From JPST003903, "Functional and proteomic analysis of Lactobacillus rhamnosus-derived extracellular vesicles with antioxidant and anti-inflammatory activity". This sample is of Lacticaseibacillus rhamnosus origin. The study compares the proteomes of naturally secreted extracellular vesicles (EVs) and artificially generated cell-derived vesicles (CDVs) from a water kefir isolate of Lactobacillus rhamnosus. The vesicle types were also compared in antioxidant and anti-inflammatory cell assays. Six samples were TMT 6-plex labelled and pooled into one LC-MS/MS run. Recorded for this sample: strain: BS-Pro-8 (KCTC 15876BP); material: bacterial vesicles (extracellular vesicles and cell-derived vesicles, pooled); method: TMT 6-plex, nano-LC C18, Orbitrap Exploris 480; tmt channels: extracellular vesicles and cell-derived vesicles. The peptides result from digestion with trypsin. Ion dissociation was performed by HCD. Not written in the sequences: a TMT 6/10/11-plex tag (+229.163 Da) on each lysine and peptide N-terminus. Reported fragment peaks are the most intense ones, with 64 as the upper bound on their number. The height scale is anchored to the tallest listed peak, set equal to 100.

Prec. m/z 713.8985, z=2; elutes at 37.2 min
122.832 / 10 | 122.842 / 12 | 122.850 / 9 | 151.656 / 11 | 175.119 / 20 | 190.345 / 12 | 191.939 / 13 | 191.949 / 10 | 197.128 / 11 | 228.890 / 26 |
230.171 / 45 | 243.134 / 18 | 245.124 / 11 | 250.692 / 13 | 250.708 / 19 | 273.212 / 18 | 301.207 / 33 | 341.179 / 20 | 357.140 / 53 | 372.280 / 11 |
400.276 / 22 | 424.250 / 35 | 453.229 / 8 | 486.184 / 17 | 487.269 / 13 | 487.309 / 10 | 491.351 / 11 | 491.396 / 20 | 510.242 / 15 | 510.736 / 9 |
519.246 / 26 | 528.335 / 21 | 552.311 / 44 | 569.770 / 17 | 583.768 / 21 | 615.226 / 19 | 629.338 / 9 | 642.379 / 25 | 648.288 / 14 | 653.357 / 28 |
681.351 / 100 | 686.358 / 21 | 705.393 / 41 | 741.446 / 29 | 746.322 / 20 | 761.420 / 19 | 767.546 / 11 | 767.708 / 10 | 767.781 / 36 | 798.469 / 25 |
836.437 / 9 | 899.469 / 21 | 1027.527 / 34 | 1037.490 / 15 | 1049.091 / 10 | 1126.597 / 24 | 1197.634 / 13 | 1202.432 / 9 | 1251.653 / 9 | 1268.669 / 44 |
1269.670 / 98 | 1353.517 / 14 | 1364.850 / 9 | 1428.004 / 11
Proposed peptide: AVQNVGPQAASR - 0.90
Modifications: only the fixed ones
Elemental formula: C57[13C]4H104N19[15N]O19
Matched intensity: 30%
Bond coverage: 7 of 11
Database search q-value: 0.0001
Order not fixed by the main ion series: P7-S11
Fragment assignments: 175.119 y1; 629.338 y6; 686.358 y7; 899.469 y9; 1027.527 y10; 1126.597 y11; 301.207 b1; 400.276 b2; 528.335 b3; 642.379 b4; 741.446 b5; 798.469 b6; 245.124 y2-NH3; 273.212 a1; 372.280 a2; 705.393 parent-NH3++; 230.171 whole tag